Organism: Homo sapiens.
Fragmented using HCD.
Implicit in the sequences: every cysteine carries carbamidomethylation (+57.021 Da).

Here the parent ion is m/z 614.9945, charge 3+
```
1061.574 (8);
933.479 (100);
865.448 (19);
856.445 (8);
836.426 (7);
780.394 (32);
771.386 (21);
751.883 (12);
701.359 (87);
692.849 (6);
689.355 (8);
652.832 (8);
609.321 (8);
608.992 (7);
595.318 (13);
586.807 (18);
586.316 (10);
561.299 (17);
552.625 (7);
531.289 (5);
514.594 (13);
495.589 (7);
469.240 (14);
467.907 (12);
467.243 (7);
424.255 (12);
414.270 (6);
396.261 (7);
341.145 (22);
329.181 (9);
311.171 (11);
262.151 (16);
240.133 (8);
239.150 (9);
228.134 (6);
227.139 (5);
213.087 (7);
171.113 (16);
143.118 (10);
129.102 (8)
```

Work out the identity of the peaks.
{"y8": 933.479, "y12++": 701.359, "y14++": 780.394, "internal PDQ": 341.145, "y14-H2O++": 771.386, "y16++": 865.448, "y10-NH3++": 586.807, "y5": 561.299, "b2": 171.113, "y2": 262.151, "internal PDQK": 469.240, "y10++": 595.318, "b5-H2O": 424.255, "y13++": 751.883, "y10-H2O++": 586.316, "a2": 143.118, "internal GLGT": 329.181, "precursor-NH3+++": 609.321, "y9": 1061.574, "y16-H2O++": 856.445, "y11++": 652.832, "y6": 689.355, "internal PD": 213.087, "y7": 836.426, "precursor-H2O+++": 608.992, "y8++": 467.243, "internal GLG": 228.134, "y12-NH3++": 692.849, "y9++": 531.289}

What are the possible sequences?
LGLGTPDQKPFQGLESR (confidence 0.99)

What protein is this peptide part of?
Early growth response protein 1 (EGR1, P18146), residues 264 to 280.

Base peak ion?
The ion y8 gives the peak at m/z 933.479; it corresponds to the last 8 residues (PFQGLESR), charge 1+.

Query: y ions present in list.
y2, y5, y6, y7, y8, y9, y10, y11, y12, y13, y14 and y16.

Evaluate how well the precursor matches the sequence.
Error in ppm: -1.0 (calculated m/z 614.9951).